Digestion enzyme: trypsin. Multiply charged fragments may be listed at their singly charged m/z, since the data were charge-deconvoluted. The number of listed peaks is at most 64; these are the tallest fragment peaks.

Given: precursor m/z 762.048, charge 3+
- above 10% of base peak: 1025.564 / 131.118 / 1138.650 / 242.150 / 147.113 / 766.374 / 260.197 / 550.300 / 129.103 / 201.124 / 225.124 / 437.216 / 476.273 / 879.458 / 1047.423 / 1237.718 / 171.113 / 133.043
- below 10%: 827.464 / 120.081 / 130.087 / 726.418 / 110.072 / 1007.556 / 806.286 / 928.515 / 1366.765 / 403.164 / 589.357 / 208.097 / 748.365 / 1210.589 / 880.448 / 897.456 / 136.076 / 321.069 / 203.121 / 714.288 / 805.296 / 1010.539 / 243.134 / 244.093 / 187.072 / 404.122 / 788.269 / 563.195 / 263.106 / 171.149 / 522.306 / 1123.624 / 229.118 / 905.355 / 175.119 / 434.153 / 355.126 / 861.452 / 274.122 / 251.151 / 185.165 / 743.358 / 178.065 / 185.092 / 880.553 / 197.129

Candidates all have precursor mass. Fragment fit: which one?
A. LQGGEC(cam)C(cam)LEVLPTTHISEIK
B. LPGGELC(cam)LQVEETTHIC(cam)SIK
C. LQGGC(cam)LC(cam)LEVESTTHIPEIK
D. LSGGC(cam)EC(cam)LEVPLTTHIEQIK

The answer is A. b and y ion matches: 14 for A, 2 for B, 4 for C and 3 for D.

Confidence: very strong
Labelled peaks: 147.113 = y1, 260.197 = y2, 476.273 = y4, 589.357 = y5, 726.418 = y6, 827.464 = y7, 928.515 = y8, 1025.564 = y9, 1138.650 = y10, 1237.718 = y11, 1366.765 = y12, 242.150 = b2, 805.296 = b7, 1047.423 = b9, 129.103 = y1-H2O, 130.087 = y1-NH3, 1007.556 = y9-H2O, 225.124 = b2-NH3, 788.269 = b7-NH3, 187.072 = internal-GE, 201.124 = internal-IS, 229.118 = internal-EV, 243.134 = internal-LE, 244.093 = internal-GGE, 251.151 = internal-HI, 274.122 = internal-C(cam)L, 321.069 = internal-C(cam)C(cam), 403.164 = internal-C(cam)LE, 404.122 = internal-GGEC(cam), 434.153 = internal-C(cam)C(cam)L, 437.216 = internal-PTTH, 550.300 = internal-PTTHI, 563.195 = internal-EC(cam)C(cam)L, 110.072 = imm(H), 133.043 = imm(C(cam))